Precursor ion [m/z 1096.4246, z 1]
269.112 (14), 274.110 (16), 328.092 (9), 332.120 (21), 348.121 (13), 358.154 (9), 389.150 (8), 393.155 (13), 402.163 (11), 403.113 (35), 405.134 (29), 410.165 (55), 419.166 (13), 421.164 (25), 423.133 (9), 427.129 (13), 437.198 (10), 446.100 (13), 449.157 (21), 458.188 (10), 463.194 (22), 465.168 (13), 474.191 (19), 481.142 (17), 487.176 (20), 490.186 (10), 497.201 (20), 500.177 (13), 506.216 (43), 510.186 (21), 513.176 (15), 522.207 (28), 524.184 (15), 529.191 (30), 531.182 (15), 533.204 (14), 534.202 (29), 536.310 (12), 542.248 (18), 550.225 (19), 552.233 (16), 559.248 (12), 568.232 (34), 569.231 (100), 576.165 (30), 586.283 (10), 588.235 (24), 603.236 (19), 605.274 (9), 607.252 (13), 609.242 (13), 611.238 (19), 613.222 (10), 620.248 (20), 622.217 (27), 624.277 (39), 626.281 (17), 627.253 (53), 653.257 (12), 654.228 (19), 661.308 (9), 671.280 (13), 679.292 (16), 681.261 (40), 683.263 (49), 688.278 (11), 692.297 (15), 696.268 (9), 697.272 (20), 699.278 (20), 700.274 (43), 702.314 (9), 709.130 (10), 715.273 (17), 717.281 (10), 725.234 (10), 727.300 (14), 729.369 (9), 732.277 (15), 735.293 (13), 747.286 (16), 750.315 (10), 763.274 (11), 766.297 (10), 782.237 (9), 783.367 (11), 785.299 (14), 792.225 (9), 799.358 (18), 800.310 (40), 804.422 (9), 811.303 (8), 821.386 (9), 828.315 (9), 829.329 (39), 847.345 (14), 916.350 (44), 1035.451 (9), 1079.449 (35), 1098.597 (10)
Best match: FFDSAMESY
Estimated probability: 90%
Precursor error: -4.2 ppm | Bonds covered: 5 of 8 | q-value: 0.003 | Organism: Homo sapiens
Fragment assignments:
269.112: y2
410.165: b3
497.201: b4
529.191: y4
550.225: b5-H2O
568.232: b5
671.280: a6
681.261: b6-H2O
699.278: b6
800.310: a7
828.315: b7

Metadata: The sample was obtained from Homo sapiens. Sample conditions: material: pleural effusion cells; clinical group: epithelioid malignant pleural mesothelioma; extract: HLA class I peptides (W6/32 immunoprecipitation). The peptides went into the measurement without being digested by a protease. The mass spectrometer used for acquisition was Bruker Daltonics timsTOF series.